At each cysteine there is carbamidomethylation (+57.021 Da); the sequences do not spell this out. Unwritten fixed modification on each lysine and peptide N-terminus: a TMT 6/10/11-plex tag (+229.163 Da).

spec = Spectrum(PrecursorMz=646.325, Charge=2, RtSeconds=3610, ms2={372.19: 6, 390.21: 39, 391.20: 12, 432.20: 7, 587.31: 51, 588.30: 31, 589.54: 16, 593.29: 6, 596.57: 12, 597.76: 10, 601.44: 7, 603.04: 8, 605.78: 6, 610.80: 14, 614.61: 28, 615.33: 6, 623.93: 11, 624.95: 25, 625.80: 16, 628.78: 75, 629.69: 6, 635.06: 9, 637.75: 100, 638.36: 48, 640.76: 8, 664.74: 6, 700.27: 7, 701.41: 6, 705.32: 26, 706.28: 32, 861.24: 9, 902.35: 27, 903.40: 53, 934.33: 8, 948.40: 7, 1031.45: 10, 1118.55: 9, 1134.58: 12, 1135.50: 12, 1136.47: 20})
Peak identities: y3 390.21, y6 705.32, y8 934.33, b3 587.31, b4 700.27, b6 902.35, y3-H2O 372.19, precursor-H2O^2 637.75, y3 isotope 391.20
Sequences that fit: {"QNDLSDQSR": 0.95}
Chemical formula: C48[13C]4H87N16[15N]O21 | Monoisotopic mass: 1290.6367 Da | Intensity explained: 34% | Bond coverage: 4 of 8 | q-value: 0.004 | Source protein: Ankyrin repeat domain 27 (Ankrd27, A0A8I5ZNY3) | Residues: 1141-1149 | Protein's organism: Rattus norvegicus

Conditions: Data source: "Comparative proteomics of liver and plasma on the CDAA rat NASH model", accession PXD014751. Species: Rattus norvegicus. The enzyme used for digestion was trypsin. Acquisition details: instrument Orbitrap Fusion Lumos, fragmentation CID. The fragment scans are low resolution (about ±0.5 m/z).